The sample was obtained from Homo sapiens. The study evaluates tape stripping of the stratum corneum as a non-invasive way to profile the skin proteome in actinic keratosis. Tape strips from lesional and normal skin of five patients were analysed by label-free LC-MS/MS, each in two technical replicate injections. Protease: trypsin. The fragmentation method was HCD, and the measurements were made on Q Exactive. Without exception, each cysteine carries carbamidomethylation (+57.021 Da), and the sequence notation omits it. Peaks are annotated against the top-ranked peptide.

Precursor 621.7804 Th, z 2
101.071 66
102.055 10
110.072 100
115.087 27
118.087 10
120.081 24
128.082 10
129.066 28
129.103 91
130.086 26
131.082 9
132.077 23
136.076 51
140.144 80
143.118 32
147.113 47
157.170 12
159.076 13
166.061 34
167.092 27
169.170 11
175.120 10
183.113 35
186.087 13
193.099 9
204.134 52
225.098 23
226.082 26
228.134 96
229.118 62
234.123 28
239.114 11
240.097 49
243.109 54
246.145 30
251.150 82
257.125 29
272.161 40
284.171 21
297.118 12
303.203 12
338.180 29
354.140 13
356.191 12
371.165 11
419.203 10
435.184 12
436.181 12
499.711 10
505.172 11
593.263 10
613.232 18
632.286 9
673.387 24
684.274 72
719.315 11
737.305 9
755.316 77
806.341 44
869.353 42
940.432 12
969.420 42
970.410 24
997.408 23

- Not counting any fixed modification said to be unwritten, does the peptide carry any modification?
  Nope.

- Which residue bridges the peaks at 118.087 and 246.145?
  Spacing 128.058 -> glutamine (Q), residue mass 128.059.

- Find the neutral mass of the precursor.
  1241.546 Da, calculated as (m/z − 1.00728) × 2.

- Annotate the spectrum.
  y1 +V 118.087
y2 +Q 246.145
b2 +IH 251.150
b3 +S 338.180
b5 +DC 613.232
b6 +A 684.274
b7 +A 755.316
b8 +N 869.353
b8^2 435.184
b9 +Q 997.408
y2-H2O 228.134
y2-NH3 229.118
y3-H2O 356.191
b7-H2O 737.305
a9 969.420
internal-AAN 257.125
internal-NQQ 371.165
imm. Q 101.071
imm. H 110.072

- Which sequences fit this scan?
  IHSDCAANQQV
How sure: almost certain

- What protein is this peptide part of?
  Desmoglein-1 (DSG1, Q02413), residues 73 to 83.